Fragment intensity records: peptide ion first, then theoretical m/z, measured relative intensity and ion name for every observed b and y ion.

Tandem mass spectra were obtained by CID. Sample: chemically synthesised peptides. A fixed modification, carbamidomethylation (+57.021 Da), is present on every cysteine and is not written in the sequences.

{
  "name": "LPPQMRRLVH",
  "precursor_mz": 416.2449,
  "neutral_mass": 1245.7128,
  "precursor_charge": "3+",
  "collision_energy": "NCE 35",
  "mass": [128.076, 156.077, 211.144, 255.145, 262.669, 308.197, 340.719, 362.202, 368.229, 406.240, 436.255, 440.253, 470.269, 496.795, 518.795, 524.330, 546.329, 567.296, 567.322, 680.431, 723.397, 992.582],
  "RelativeIntensity": [1, 1, 6, 1, 7, 1, 1, 1, 1, 1, 1, 1, 1, 1, 100, 1, 7, 32, 32, 1, 3, 1],
  "ann": ["y2²⁺", "y1", "b2", "y2", "y4²⁺", "b3", "y5²⁺", "b6²⁺", "y3", "y6²⁺", "b4", "b7²⁺", "y7²⁺", "b8²⁺", "y8²⁺", "y4", "b9²⁺", "b5", "y9²⁺", "y5", "b6", "b8"]
}

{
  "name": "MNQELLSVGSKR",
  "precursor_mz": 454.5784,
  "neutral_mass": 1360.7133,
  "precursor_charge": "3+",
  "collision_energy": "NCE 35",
  "mass": [175.119, 195.627, 224.137, 246.091, 273.672, 303.214, 317.188, 373.730, 374.149, 390.246, 430.272, 447.267, 494.793, 503.192, 546.336, 558.822, 615.844, 616.276, 633.368, 729.360, 746.452, 816.392, 859.536, 915.460, 988.579, 1059.514],
  "RelativeIntensity": [1, 1, 1, 7, 2, 1, 5, 10, 10, 1, 14, 8, 23, 1, 2, 42, 100, 100, 5, 1, 1, 1, 1, 1, 1, 1],
  "ann": ["y1", "y3²⁺", "y4²⁺", "b2", "y5²⁺", "y2", "y6²⁺", "y7²⁺", "b3", "y3", "y8²⁺", "y4", "y9²⁺", "b4", "y5", "y10²⁺", "y11²⁺", "b5", "y6", "b6", "y7", "b7", "y8", "b8", "y9", "b10"]
}

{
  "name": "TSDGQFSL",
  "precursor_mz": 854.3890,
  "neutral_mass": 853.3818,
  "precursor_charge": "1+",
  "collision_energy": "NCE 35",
  "mass": [304.114, 361.135, 366.202, 489.194, 494.261, 551.282, 636.262, 666.309, 723.294, 753.341],
  "RelativeIntensity": [2, 3, 4, 37, 7, 10, 100, 16, 97, 9],
  "ann": ["b3", "b4", "y3", "b5", "y4", "y5", "b6", "y6", "b7", "y7"]
}

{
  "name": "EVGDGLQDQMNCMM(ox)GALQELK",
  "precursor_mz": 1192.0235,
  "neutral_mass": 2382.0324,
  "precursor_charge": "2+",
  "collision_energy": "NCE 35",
  "mass": [389.239, 458.188, 517.298, 571.272, 630.382, 699.331, 701.419, 721.319, 758.441, 814.358, 842.862, 905.476, 906.891, 942.416, 963.433, 991.944, 1036.517, 1049.457, 1073.457, 1077.968, 1127.502, 1196.547, 1310.590, 1347.530, 1441.631, 1478.571, 1569.689, 1625.606, 1682.628, 1684.716, 1753.665, 1812.775, 1866.749, 1982.880, 1994.807],
  "RelativeIntensity": [7, 2, 21, 14, 22, 10, 12, 10, 33, 12, 9, 25, 19, 9, 13, 48, 37, 8, 11, 100, 15, 7, 53, 4, 31, 13, 22, 11, 4, 36, 10, 13, 11, 5, 3],
  "ann": ["y3", "b5", "y4", "b6", "y5", "b7", "y6", "y12²⁺", "y7", "b8", "y14²⁺", "y8", "y15²⁺", "b9", "y16²⁺", "y17²⁺", "y9", "y18²⁺", "b10", "y19²⁺", "y20²⁺", "y10", "y11", "b12", "y12", "b13", "y13", "b14", "b15", "y14", "b16", "y15", "b17", "y17", "b18"]
}

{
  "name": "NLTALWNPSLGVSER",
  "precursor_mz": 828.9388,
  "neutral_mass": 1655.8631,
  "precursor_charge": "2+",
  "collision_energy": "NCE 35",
  "mass": [304.162, 329.182, 391.194, 400.219, 490.262, 513.303, 547.283, 572.791, 629.333, 660.367, 699.382, 715.375, 747.400, 813.425, 844.452, 910.478, 958.495, 997.510, 1110.594, 1144.575, 1167.616, 1257.659, 1266.684, 1328.696, 1353.716, 1429.743, 1482.759, 1542.828],
  "RelativeIntensity": [1, 3, 21, 5, 6, 21, 18, 5, 3, 7, 29, 23, 7, 32, 100, 3, 67, 1, 11, 70, 2, 23, 26, 10, 2, 5, 2, 1],
  "ann": ["y2", "b3", "y3", "b4", "y4", "b5", "y5", "y10²⁺", "y11²⁺", "y6", "b6", "y13²⁺", "y7", "b7", "y8", "b8", "y9", "b9", "b10", "y10", "b11", "y11", "b12", "y12", "b13", "y13", "b14", "y14"]
}

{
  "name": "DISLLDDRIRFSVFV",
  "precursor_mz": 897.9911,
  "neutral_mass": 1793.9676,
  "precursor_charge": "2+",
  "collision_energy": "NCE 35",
  "mass": [265.155, 316.150, 364.223, 429.234, 512.309, 521.282, 542.318, 569.822, 598.324, 599.333, 627.336, 657.345, 672.867, 683.878, 716.383, 740.420, 754.425, 765.917, 772.372, 783.936, 839.452, 840.478, 867.509, 928.473, 1023.610, 1041.557, 1138.637, 1197.659, 1253.664, 1344.727, 1366.748, 1479.832],
  "RelativeIntensity": [1, 2, 1, 2, 37, 1, 2, 42, 1, 5, 3, 1, 2, 3, 2, 4, 4, 5, 3, 8, 15, 100, 7, 3, 10, 2, 2, 1, 1, 1, 1, 1],
  "ann": ["y2", "b3", "y3", "b4", "y8²⁺", "b9²⁺", "b5", "y9²⁺", "y5", "b10²⁺", "y10²⁺", "b6", "b11²⁺", "y11²⁺", "b12²⁺", "y12²⁺", "y6", "b13²⁺", "b7", "y13²⁺", "b14²⁺", "y14²⁺", "y7", "b8", "y8", "b9", "y9", "b10", "y10", "b11", "y11", "y12"]
}

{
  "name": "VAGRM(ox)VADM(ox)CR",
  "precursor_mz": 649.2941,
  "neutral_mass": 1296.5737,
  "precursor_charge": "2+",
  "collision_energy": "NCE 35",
  "mass": [335.150, 351.192, 384.162, 384.235, 482.185, 482.223, 531.271, 535.731, 562.238, 564.241, 597.212, 599.760, 668.249, 701.376, 767.317, 816.403, 914.353, 963.439, 1070.454, 1123.469],
  "RelativeIntensity": [2, 1, 7, 7, 92, 92, 2, 2, 2, 3, 6, 8, 6, 3, 3, 100, 4, 2, 1, 2],
  "ann": ["y2", "b7²⁺", "y6²⁺", "b4", "y3", "b9²⁺", "b5", "y8²⁺", "b10²⁺", "y9²⁺", "y4", "y10²⁺", "y5", "b7", "y6", "b8", "y7", "b9", "y8", "b10"]
}

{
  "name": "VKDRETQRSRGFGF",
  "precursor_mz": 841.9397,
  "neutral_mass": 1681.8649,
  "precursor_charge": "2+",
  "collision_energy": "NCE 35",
  "mass": [343.198, 370.176, 499.299, 507.278, 583.299, 592.794, 628.341, 628.845, 657.355, 670.845, 728.358, 729.389, 730.889, 759.400, 792.406, 826.432, 857.448, 954.490, 1013.549, 1055.538, 1100.581, 1184.581, 1460.772],
  "RelativeIntensity": [1, 1, 9, 1, 11, 1, 26, 26, 1, 100, 15, 2, 1, 29, 24, 13, 5, 1, 15, 11, 1, 5, 1],
  "ann": ["b3", "y3", "b4", "b8²⁺", "y5", "y10²⁺", "b5", "b10²⁺", "b11²⁺", "y11²⁺", "y12²⁺", "b6", "b12²⁺", "b13²⁺", "y13²⁺", "y7", "b7", "y8", "b8", "y9", "b9", "y10", "b12"]
}

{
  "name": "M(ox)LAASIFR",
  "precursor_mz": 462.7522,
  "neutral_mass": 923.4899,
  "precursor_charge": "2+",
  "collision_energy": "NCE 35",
  "mass": [175.119, 261.127, 261.655, 297.174, 322.187, 332.164, 332.692, 389.235, 403.201, 435.271, 490.233, 522.303, 593.341, 603.317, 664.378, 750.385, 777.462],
  "RelativeIntensity": [6, 41, 4, 1, 11, 39, 5, 1, 13, 10, 3, 28, 70, 2, 100, 1, 5],
  "ann": ["y1", "b2", "y4²⁺", "y5²⁺", "y2", "b3", "y6²⁺", "y7²⁺", "b4", "y3", "b5", "y4", "y5", "b6", "y6", "b7", "y7"]
}